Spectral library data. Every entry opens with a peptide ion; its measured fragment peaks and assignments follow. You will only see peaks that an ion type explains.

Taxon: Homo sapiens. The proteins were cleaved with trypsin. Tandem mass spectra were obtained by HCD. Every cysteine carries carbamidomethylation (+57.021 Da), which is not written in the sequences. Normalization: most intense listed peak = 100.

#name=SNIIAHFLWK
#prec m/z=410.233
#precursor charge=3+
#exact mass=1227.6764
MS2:
	110.072:64 immonium H
	120.081:46 immonium F
	129.102:84 y1-H2O
	130.086:51 y1-NH3
	147.113:74 y1
	159.091:65 immonium W
	174.087:18 a2
	181.108:14 AH-CO internal
	185.055:43 b2-NH3
	199.180:72 II-CO internal
	202.082:100 b2
	209.103:68 AH internal
	227.174:15 II internal
	285.134:18 HF internal
	322.187:17 IAH internal
	333.192:54 y2
	356.170:58 AHF internal
	365.705:76 y5++
	401.223:71 y6++
	446.276:27 y3
	457.768:35 y7++
	469.256:39 IAHF internal
	593.343:61 y4
	730.399:31 y5
	801.440:68 y6
	914.525:19 y7
//
Probability: 0.99

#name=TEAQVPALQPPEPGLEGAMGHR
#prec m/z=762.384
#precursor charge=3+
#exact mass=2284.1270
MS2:
	141.102:3 PA-CO internal
	169.097:11 PA internal
	200.103:10 AQ internal
	203.103:11 a2
	227.103:3 PE internal
	231.098:24 b2
	242.150:3 LQ internal
	282.182:11 PAL internal
	299.172:3 AQV internal
	302.135:8 b3
	324.156:8 PPE internal
	369.198:3 y3
	410.241:27 PALQ internal
	412.183:3 b4-H2O
	430.193:18 b4
	501.266:4 a5
	511.252:6 b5-H2O
	512.237:4 b5-NH3
	512.754:13 y10++
	529.263:13 b5
	625.802:3 y12++
	628.298:8 y6
	674.328:100 y13++
	729.351:6 y14-H2O++
	729.850:10 y14-NH3++
	757.343:5 y7
	870.427:6 y8
	878.946:24 y17++
	879.446:32 y17++ 13C
	938.491:4 b9
	1024.501:20 y10
	1250.592:12 y12
	1347.649:36 y13
//
Probability: 0.99

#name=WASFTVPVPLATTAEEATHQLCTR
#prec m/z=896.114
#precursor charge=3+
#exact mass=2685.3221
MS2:
	101.071:9 immonium Q
	120.081:18 immonium F
	159.091:31 immonium W
	169.133:15 VP-CO internal
	175.118:9 y1
	183.149:10 PL-CO internal
	197.128:15 VP internal
	211.143:11 PL internal
	230.129:17 a2
	258.123:19 b2
	282.181:15 PLA internal
	318.144:16 SFT-H2O internal
	327.144:13 b3-H2O
	336.154:10 SFT internal
	345.154:15 b3
	549.285:8 y4
	575.259:10 b5-H2O
	674.327:9 b6-H2O
	677.339:8 y5
	794.870:8 y14++
	814.396:10 y6
	890.932:16 y16-H2O++
	899.940:100 y16++
	915.441:9 y7
	986.482:8 y8
	998.000:52 y18++
	1047.534:9 y19++
	1115.519:9 y9
	1244.557:9 y10
	1315.597:11 y11
	1416.657:10 y12
	1517.701:13 y13
	1798.865:9 y16
//
Probability: 0.99